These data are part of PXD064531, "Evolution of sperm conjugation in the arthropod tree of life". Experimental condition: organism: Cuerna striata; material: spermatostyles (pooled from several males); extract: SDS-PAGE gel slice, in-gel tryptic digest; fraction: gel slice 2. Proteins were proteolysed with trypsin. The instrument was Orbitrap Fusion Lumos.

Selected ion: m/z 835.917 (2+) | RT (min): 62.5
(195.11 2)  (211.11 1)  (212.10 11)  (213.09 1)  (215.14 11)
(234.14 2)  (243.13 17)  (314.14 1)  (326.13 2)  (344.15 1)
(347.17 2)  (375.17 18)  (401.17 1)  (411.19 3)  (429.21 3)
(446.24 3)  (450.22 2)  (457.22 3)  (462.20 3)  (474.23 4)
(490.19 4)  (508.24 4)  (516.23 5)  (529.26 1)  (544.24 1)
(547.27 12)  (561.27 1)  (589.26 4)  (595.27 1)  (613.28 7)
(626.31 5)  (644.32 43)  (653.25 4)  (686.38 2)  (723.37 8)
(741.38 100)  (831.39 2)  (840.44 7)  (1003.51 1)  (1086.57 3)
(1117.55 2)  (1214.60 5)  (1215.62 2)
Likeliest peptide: IEVDPNYVPPPSESK (confidence 99%)
Modifications: none
Elemental formula: C75H115N17O26
Monoisotopic mass: 1669.8199 Da
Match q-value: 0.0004
Residues the ladder does not order: I1-E2, V3-D4, S12-E13, S14-K15
Fragment annotation: 234.14 [y2 +SK], 450.22 [y4 +SE], 547.27 [y5 +P], 644.32 [y6 +P], 741.38 [y7 +P], 840.44 [y8 +V], 1003.51 [y9 +Y], 1117.55 [y10 +N], 1214.60 [y11 +P], 243.13 [b2 +IE], 831.39 [b7], 529.26 [y5-H2O], 626.31 [y6-H2O], 723.37 [y7-H2O], 215.14 [a2], 195.11 [int. PP], 212.10 [int. PN], 213.09 [int. DP], 314.14 [int. PSE], 326.13 [int. EVD-H2O], 344.15 [int. EVD], 375.17 [int. PNY], 401.17 [int. PSES], 411.19 [int. PPSE], 474.23 [int. PNYV], 490.19 [int. DPNY], 508.24 [int. PPPSE], 595.27 [int. PPPSES]